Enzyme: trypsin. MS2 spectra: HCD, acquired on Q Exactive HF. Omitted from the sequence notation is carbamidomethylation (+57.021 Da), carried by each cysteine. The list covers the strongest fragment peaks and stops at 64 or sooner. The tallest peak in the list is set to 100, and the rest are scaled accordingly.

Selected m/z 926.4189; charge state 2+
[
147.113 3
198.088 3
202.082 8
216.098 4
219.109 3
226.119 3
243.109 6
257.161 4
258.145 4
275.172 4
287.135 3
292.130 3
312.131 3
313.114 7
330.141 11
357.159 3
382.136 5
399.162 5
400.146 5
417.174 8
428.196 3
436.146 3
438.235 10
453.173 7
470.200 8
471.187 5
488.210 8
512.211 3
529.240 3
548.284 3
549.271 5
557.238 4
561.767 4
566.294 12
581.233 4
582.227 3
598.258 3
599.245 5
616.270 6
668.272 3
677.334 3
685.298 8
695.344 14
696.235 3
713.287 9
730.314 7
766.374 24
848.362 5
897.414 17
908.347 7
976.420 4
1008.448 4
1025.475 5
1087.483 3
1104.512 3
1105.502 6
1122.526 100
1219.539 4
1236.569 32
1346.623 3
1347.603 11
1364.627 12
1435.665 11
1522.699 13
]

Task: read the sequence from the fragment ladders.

Since the precursor at m/z 926.4189 has charge 2+, its neutral mass is 1850.823 Da.

y ladder, read from the C-terminal end, beginning with water plus a proton (19.018):
y1 147.113: +128.095 = K
y2 275.172: +128.059 = Q
y3 438.235: +163.063 = Y
y4 566.294: +128.059 = Q
y6 766.374: +200.080 = maybe A + E; order not shown
y7 897.414: +131.040 = M
y8 1025.475: +128.061 = Q
y9 1122.526: +97.051 = P
y10 1236.569: +114.043 = N
y11 1364.627: +128.058 = Q
y12 1435.665: +71.038 = A
y13 1522.699: +87.034 = S
Remainder from the last y ion to MH+: 329.13 = a gap that this step does not resolve

b series, read from the N-terminus, beginning at a proton (1.007):
b2 202.082: +201.075 = maybe N + S; order not shown
b3 330.141: +128.059 = Q
b4 417.174: +87.033 = S
b5 488.210: +71.036 = A
b6 616.270: +128.060 = Q
b7 730.314: +114.044 = N

From these steps alone: [gap 201.075]QSAQNPQM[gap 200.080]QYQK.

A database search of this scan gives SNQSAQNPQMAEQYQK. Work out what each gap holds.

SN weighs 201.075, for the gap of 201.075.
AE weighs 200.080, for the gap of 200.080.
The peptide's calculated mass is 1850.822 Da.

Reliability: secure, 99%
Ion assignments: 147.11: y1 | 198.09: int QS-H2O | 202.08: b2 | 216.10: int QS | 226.12: int PQ | 243.11: int NQ | 257.16: y2-H2O | 258.15: y2-NH3 | 275.17: y2 | 287.14: int QSA | 292.13: int QY | 312.13: b3-H2O | 313.11: b3-NH3 | 330.14: b3 | 357.16: int PQM | 399.16: b4-H2O | 400.15: b4-NH3 | 417.17: b4 | 428.20: int PQMA | 438.24: y3 | 470.20: b5-H2O | 471.19: b5-NH3 | 488.21: b5 | 548.28: y4-H2O | 549.27: y4-NH3 | 557.24: int PQMAE | 561.77: y9(2+) | 566.29: y4 | 598.26: b6-H2O | 599.25: b6-NH3 | 616.27: b6 | 685.30: int PQMAEQ | 713.29: b7-NH3 | 730.31: b7 | 766.37: y6 | 897.41: y7 | 1008.45: y8-NH3 | 1025.48: y8 | 1104.51: y9-H2O | 1105.50: y9-NH3 | 1122.53: y9 | 1219.54: y10-NH3 | 1236.57: y10 | 1346.62: y11-H2O | 1347.60: y11-NH3 | 1364.63: y11 | 1435.67: y12 | 1522.70: y13